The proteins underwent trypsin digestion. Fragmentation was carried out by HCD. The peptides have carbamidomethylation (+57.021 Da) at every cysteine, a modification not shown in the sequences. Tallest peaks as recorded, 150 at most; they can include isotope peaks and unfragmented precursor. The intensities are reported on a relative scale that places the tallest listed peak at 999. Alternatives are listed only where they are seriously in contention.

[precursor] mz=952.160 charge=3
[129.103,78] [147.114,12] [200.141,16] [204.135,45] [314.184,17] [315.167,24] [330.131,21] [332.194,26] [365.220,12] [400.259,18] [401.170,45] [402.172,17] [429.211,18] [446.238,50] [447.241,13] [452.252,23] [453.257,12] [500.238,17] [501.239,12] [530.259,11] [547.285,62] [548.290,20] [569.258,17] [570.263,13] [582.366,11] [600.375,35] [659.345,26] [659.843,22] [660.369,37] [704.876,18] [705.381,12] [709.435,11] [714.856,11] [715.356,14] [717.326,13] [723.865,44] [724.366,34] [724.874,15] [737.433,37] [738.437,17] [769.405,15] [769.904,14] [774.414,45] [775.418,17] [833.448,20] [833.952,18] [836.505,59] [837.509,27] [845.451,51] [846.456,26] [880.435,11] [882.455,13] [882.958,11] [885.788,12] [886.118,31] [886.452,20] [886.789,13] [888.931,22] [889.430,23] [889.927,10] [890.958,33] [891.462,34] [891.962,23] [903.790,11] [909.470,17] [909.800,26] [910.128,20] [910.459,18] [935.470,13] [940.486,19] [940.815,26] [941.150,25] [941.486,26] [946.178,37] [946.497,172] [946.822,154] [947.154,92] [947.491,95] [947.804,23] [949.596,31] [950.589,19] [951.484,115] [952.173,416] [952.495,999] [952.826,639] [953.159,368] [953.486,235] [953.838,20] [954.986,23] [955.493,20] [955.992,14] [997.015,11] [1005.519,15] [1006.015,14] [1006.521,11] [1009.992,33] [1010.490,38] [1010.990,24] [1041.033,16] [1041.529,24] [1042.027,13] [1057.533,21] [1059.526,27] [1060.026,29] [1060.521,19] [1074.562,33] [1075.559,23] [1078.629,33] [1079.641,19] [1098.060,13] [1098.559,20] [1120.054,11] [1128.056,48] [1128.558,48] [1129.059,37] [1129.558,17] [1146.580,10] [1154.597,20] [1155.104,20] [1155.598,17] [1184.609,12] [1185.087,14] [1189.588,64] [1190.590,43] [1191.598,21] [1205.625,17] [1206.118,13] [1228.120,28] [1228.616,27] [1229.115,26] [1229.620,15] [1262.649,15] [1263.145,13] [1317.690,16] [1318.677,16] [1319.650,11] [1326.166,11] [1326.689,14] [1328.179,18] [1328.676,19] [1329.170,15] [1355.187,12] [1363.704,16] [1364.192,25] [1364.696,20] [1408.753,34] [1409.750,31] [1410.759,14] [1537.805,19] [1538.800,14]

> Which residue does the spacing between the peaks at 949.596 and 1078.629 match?
A residue mass of 129.043, that of glutamate (E), matches the observed gap of 129.033.

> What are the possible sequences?
KASLSLHVLETNDEKDQTANLTNQGK (confidence 99%)

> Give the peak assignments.
y1-H2O = 129.103 | y1 = 147.114 | b2 = 200.141 | y2 = 204.135 | y3-H2O = 314.184 | y3-NH3 = 315.167 | y3 = 332.194 | b4 = 400.259 | y4-NH3 = 429.211 | y4 = 446.238 | y4 isotope = 447.241 | y5-NH3 = 530.259 | y5 = 547.285 | y5 isotope = 548.290 | b6-H2O = 582.366 | b6 = 600.375 | y12++ = 659.345 | y12++ isotope = 659.843 | y6 = 660.369 | b13++ = 704.876 | b13++ isotope = 705.381 | a7 = 709.435 | y13-H2O++ = 714.856 | y13-NH3++ = 715.356 | y13++ = 723.865 | y13++ isotope = 724.366 | y13++ 2nd isotope = 724.874 | b7 = 737.433 | b7 isotope = 738.437 | b14++ = 769.405 | b14++ isotope = 769.904 | y7 = 774.414 | y7 isotope = 775.418 | b15++ = 833.448 | b15++ isotope = 833.952 | b8 = 836.505 | b8 isotope = 837.509 | y8 = 845.451 | y8 isotope = 846.456 | b16-NH3++ = 882.455 | b16-NH3++ isotope = 882.958 | y24+++ = 885.788 | y24+++ isotope = 886.118 | y24+++ 2nd isotope = 886.452 | y24+++ 3rd isotope = 886.789 | y16++ = 888.931 | y16++ isotope = 889.430 | y16++ 2nd isotope = 889.927 | b16++ = 890.958 | b16++ isotope = 891.462 | b16++ 2nd isotope = 891.962 | y25+++ = 909.470 | y25+++ isotope = 909.800 | y25+++ 2nd isotope = 910.128 | y25+++ 3rd isotope = 910.459 | y9 = 946.497 | b9 = 949.596 | b17++ = 954.986 | b17++ isotope = 955.493 | b17++ 2nd isotope = 955.992 | b18-NH3++ = 997.015 | b18++ = 1005.519 | b18++ isotope = 1006.015 | b18++ 2nd isotope = 1006.521 | y18++ = 1009.992 | y18++ isotope = 1010.490 | y18++ 2nd isotope = 1010.990 | b19++ = 1041.033 | b19++ isotope = 1041.529 | b19++ 2nd isotope = 1042.027 | y10-NH3 = 1057.533 | y19++ = 1059.526 | y19++ isotope = 1060.026 | y19++ 2nd isotope = 1060.521 | y10 = 1074.562 | y10 isotope = 1075.559 | b10 = 1078.629 | b10 isotope = 1079.641 | b20++ = 1098.060 | b20++ isotope = 1098.559 | y20++ = 1128.056 | y20++ isotope = 1128.558 | y20++ 2nd isotope = 1129.059 | y20++ 3rd isotope = 1129.558 | b21++ = 1154.597 | b21++ isotope = 1155.104 | b21++ 2nd isotope = 1155.598 | y21++ = 1184.609 | y11 = 1189.588 | y11 isotope = 1190.590 | y11 2nd isotope = 1191.598 | y22++ = 1228.120 | y22++ isotope = 1228.616 | y22++ 2nd isotope = 1229.115 | y22++ 3rd isotope = 1229.620 | y12 = 1317.690 | y24-NH3++ = 1319.650 | b24++ = 1326.166 | y24++ = 1328.179 | y24++ isotope = 1328.676 | y24++ 2nd isotope = 1329.170 | y25-NH3++ = 1355.187 | y25++ = 1363.704 | b13 = 1408.753 | b13 isotope = 1409.750 | b13 2nd isotope = 1410.759 | b14 = 1537.805 | b14 isotope = 1538.800